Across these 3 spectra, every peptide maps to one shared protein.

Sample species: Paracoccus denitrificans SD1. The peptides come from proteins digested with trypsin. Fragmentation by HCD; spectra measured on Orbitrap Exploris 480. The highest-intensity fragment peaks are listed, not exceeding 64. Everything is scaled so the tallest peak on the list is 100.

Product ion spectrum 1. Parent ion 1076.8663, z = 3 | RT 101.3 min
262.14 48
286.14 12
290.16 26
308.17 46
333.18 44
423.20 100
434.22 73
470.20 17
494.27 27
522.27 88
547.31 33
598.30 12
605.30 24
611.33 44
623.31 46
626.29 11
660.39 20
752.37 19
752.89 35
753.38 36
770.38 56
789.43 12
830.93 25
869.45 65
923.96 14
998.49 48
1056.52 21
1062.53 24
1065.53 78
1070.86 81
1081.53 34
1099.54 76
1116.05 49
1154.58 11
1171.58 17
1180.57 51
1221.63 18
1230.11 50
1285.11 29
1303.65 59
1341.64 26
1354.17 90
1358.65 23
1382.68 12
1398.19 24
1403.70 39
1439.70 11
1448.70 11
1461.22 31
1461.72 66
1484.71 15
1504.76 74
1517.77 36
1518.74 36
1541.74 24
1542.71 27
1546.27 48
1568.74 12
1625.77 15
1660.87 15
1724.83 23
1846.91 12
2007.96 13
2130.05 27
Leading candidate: HGLDVTFVETPWGEGVPADRFEEILTADK (99%)
Fragment annotation:
* 423.20 = b4
* 1354.17 = y24²⁺
* 522.27 = b5
* 1070.86 = p-H2O³⁺
* 1099.54 = b10
* 1504.76 = y13
* 434.22 = y4
* 1461.72 = y26²⁺ M+1
* 869.45 = b8
* 1303.65 = y23²⁺
* 770.38 = b7
* 1180.57 = y21²⁺
* 1230.11 = y22²⁺
* 1116.05 = y20²⁺
* 1546.27 = y28²⁺
* 998.49 = b9
* 262.14 = y2
* 308.17 = b3
* 623.31 = b6
* 333.18 = y3
* 611.33 = y10²⁺
* 1403.70 = y25²⁺
* 753.38 = y13²⁺ M+1
* 1517.77 = y27²⁺
* 752.89 = y13²⁺
* 1081.53 = b10-H2O
* 547.31 = y5
* 1461.22 = y26²⁺
* 1285.11 = b23²⁺
* 2130.05 = y19
* 494.27 = a5
* 290.16 = b3-H2O
* 1341.64 = b24²⁺
* 830.93 = y15²⁺
* 1398.19 = b25²⁺
* 605.30 = b6-H2O
* 1541.74 = b28²⁺
* 1724.83 = b16
* 1056.52 = y19-H2O²⁺
* 660.39 = y6
* 752.37 = b7-H2O
* 470.20 = internal-PWGE
* 1171.58 = y21-H2O²⁺
* 1625.77 = b15
* 1660.87 = y15
* 923.96 = y17²⁺
* 2007.96 = b19
* 1846.91 = y17
* 286.14 = internal-GLD
* 1568.74 = b14
* 789.43 = y7
* 1382.68 = b12
* 1448.70 = b26²⁺
* 626.29 = internal-PWGEGV
* 1439.70 = b13

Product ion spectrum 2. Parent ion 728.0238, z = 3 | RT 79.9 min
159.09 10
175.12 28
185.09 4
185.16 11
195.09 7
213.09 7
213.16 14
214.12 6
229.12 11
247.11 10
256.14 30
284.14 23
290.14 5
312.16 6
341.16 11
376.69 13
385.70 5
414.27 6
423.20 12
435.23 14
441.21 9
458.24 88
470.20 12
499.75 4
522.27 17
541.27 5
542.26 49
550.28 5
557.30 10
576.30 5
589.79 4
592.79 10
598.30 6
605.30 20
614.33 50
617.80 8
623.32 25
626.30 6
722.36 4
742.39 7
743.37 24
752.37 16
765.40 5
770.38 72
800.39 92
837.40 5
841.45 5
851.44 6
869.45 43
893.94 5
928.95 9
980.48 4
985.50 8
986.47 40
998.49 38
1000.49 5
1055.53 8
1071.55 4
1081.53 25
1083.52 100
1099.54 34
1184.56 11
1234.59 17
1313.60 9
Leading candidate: HGLDVTFVETPWGEGVPADR (99%)
Fragment annotation:
* 1083.52 = y10
* 800.39 = y8
* 458.24 = y4
* 770.38 = b7
* 614.33 = y6
* 542.26 = y10²⁺
* 869.45 = b8
* 986.47 = y9
* 998.49 = b9
* 1099.54 = b10
* 256.14 = internal-PW-CO
* 175.12 = y1
* 1081.53 = b10-H2O
* 623.32 = b6
* 743.37 = y7
* 284.14 = internal-PW
* 605.30 = b6-H2O
* 522.27 = b5
* 752.37 = b7-H2O
* 435.23 = b8²⁺
* 376.69 = b7-H2O²⁺
* 423.20 = b4
* 470.20 = internal-PWGE
* 1184.56 = y11
* 229.12 = internal-LD
* 341.16 = internal-PWG
* 159.09 = imm(W)
* 592.79 = y11²⁺
* 557.30 = y5
* 928.95 = y17-H2O²⁺
* 441.21 = y4-NH3
* 1313.60 = y12
* 742.39 = a7
* 195.09 = b2
* 312.16 = b6²⁺
* 851.44 = b8-H2O
* 626.30 = internal-PWGEGV
* 841.45 = a8
* 385.70 = b7²⁺
* 541.27 = b10-H2O²⁺
* 550.28 = b10²⁺
* 290.14 = y2
* 589.79 = b11-H2O²⁺
* 980.48 = b9-H2O
* 499.75 = b9²⁺
* 1071.55 = a10

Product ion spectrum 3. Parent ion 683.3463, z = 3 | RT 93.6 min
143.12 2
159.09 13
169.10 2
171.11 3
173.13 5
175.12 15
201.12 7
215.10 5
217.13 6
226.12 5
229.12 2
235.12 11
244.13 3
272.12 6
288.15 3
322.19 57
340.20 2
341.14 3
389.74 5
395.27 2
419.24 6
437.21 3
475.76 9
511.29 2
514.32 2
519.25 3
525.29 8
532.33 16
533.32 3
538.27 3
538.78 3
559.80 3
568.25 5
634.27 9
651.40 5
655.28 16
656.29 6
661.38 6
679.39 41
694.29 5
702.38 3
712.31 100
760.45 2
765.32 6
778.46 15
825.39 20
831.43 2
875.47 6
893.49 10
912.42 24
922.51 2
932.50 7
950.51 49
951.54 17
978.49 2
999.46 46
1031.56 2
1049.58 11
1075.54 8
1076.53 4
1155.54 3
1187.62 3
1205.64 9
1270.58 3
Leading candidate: HPALLFVDGVSSIGSMDFR (99%)
Fragment annotation:
* 712.31 = y6
* 322.19 = y2
* 950.51 = b9
* 999.46 = y9
* 679.39 = b6
* 912.42 = y8
* 825.39 = y7
* 532.33 = b5
* 655.28 = y5
* 175.12 = y1
* 778.46 = b7
* 1049.58 = b10
* 235.12 = b2
* 893.49 = b8
* 1205.64 = b12-H2O
* 475.76 = b9²⁺
* 525.29 = b10²⁺
* 201.12 = internal-SI
* 932.50 = b9-H2O
* 419.24 = b4
* 875.47 = b8-H2O
* 272.12 = internal-VDG
* 661.38 = b6-H2O
* 226.12 = internal-GVS-H2O
* 568.25 = y4
* 389.74 = b7²⁺
* 651.40 = a6
* 215.10 = internal-VD
* 173.13 = internal-SI-CO
* 244.13 = internal-GVS
* 1155.54 = y11
* 437.21 = y3
* 288.15 = b3-H2O
* 171.11 = internal-IG
* 559.80 = b11-H2O²⁺
* 1270.58 = y12
* 922.51 = a9
* 514.32 = b5-H2O
* 143.12 = internal-IG-CO
* 1031.56 = b10-H2O
* 169.10 = internal-PA
* 760.45 = b7-H2O
* 340.20 = b6²⁺
* 395.27 = internal-PALL

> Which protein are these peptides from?
L-aspartate--glyoxylate aminotransferase (bhcA, A1B8Z3).

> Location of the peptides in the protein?
HGLDVTFVETPWGEGVPADR (101-120), HGLDVTFVETPWGEGVPADRFEEILTADK (101-129), HPALLFVDGVSSIGSMDFR (163-181).

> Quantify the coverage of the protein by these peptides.
12% (48 of 396 residues).